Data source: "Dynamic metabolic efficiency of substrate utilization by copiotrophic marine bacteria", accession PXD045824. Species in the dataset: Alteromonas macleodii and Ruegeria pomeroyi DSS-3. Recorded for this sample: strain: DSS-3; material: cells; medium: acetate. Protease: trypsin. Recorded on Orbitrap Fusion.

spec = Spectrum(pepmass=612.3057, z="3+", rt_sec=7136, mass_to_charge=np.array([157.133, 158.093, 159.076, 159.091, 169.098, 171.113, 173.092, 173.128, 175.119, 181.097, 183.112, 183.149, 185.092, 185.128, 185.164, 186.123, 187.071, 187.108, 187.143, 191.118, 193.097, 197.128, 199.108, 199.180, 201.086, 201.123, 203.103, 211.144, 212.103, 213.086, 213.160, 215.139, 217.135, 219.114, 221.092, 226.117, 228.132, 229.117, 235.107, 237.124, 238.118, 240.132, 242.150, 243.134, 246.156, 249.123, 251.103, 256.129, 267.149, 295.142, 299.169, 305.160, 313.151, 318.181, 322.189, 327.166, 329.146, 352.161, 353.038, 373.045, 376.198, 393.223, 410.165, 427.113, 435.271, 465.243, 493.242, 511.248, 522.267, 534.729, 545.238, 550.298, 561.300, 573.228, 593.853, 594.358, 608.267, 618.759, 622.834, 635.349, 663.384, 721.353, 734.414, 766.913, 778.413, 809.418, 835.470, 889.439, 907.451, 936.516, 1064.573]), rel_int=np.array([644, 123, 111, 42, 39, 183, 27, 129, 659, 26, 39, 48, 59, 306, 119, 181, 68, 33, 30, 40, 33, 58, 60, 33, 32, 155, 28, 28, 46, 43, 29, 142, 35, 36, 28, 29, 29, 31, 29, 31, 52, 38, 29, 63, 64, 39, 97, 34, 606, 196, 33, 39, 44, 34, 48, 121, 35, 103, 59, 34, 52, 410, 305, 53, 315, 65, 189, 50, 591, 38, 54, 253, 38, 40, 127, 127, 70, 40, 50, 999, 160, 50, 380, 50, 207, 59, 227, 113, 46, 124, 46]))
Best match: FFDYPTGATTVIEFAR
Estimated probability: 99%
Precursor mass error: +0.8 ppm | Backbone bonds with an ion: 12 of 15 | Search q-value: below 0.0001 | From protein: Phosphoglycerate mutase family protein (SPO0523, Q5LW20) | Residues: 130-145 | Taxon: Ruegeria pomeroyi
Assignments: y1-NH3 158.09, TG internal 159.08, PT-CO internal 171.11, AT internal 173.09, TV-CO internal 173.13, y1 175.12, PT-H2O internal 181.10, TV-H2O internal 183.11, TT-H2O internal 185.09, VI-CO internal 185.16, FA-CO internal 191.12, PT internal 199.11, TV internal 201.12, TT internal 203.10, VI internal 213.16, IE-CO internal 215.14, FA internal 219.11, PTG-H2O internal 238.12, IE internal 243.13, y2 246.16, PTG internal 256.13, a2 267.15, b2 295.14, y5²⁺ 318.18, PTGA internal 327.17, y3-NH3 376.20, y3 393.22, b3 410.17, y4 522.27, a4 545.24, b4 573.23, y12-H2O²⁺ 622.83, y5 635.35, y6 734.41, y7 835.47, y8 936.52, y10 1064.57